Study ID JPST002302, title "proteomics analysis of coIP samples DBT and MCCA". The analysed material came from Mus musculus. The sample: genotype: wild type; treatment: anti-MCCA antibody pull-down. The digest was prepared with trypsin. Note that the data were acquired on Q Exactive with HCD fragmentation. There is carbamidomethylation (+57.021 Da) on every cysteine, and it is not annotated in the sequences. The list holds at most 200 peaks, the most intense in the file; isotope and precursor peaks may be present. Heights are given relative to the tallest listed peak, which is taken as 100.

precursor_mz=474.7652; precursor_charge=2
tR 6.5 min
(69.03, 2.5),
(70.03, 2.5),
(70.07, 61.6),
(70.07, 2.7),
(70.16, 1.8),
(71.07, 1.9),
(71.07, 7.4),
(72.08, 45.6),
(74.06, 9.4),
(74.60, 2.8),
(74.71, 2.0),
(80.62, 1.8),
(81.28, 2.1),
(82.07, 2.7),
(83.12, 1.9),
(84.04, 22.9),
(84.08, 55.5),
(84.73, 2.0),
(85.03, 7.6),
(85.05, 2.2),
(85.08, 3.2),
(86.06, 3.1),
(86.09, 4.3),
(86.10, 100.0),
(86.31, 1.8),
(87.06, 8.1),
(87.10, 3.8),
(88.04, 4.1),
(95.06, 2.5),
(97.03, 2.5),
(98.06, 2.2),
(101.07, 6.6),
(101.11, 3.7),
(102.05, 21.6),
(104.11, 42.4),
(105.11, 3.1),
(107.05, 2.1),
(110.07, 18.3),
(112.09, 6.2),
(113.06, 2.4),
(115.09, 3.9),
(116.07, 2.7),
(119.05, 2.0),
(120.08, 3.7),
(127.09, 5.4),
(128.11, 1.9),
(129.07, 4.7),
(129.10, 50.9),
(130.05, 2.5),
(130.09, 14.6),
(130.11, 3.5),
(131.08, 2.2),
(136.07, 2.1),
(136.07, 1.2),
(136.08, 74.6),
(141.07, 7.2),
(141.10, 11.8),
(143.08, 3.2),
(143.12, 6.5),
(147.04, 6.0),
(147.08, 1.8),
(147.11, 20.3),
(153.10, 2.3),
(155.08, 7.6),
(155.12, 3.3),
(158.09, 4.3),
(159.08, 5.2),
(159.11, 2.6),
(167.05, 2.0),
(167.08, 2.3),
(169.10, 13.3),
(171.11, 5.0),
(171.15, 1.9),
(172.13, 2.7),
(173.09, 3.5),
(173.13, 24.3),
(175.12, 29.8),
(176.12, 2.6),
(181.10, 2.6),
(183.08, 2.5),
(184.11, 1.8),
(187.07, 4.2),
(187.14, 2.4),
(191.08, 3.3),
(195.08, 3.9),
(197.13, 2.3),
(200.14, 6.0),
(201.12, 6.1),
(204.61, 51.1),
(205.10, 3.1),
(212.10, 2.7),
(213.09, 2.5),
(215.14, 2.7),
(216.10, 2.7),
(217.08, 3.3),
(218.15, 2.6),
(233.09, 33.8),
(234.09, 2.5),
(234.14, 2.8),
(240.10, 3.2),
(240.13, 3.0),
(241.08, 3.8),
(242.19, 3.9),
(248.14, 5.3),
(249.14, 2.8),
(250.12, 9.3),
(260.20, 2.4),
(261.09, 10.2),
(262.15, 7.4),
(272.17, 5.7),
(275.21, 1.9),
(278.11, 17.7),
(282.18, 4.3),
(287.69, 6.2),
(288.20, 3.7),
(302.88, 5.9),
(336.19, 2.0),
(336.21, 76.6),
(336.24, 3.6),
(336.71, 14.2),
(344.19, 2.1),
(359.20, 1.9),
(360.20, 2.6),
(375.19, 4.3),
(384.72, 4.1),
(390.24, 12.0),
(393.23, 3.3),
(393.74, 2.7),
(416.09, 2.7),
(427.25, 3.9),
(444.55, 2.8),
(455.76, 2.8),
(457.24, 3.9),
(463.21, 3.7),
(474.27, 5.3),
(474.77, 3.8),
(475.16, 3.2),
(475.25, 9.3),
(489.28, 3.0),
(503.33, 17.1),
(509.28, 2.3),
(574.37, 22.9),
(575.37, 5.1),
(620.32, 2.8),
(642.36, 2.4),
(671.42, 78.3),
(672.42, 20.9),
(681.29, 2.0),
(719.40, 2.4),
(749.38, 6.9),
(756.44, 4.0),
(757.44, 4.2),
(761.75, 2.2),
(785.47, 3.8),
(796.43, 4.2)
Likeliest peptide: YNPALKSR - 99%
Formula: C42H69N13O12
Calculated mass: 947.5189 Da
Mass error: -3.2 ppm
Backbone bonds with an ion: 7 of 7
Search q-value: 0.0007
Measured neutral mass: 947.516 Da
Assigned peaks: 70.07 is imm P | 71.07 is imm P isotope | 84.08 is imm K-NH3 | 86.10 is imm L/I | 87.06 is imm N | 87.10 is imm L/I isotope | 101.11 is imm K | 112.09 is imm R-NH3 | 136.08 is imm Y | 141.10 is int(PA-CO) | 158.09 is y1-NH3 | 169.10 is int(PA) | 175.12 is y1 | 176.12 is y1 isotope | 184.11 is int(NP-CO) | 212.10 is int(NP) | 242.19 is int(LK) | 250.12 is a2 | 261.09 is b2-NH3 | 262.15 is y2 | 278.11 is b2 | 282.18 is int(PAL) | 287.69 is y5(2+) | 336.21 is y6(2+) | 336.71 is y6(2+) isotope | 384.72 is y7-NH3(2+) | 390.24 is y3 | 393.23 is y7(2+) | 393.74 is y7(2+) isotope | 474.77 is precursor(2+) | 503.33 is y4 | 574.37 is y5 | 575.37 is y5 isotope | 671.42 is y6 | 672.42 is y6 isotope | 785.47 is y7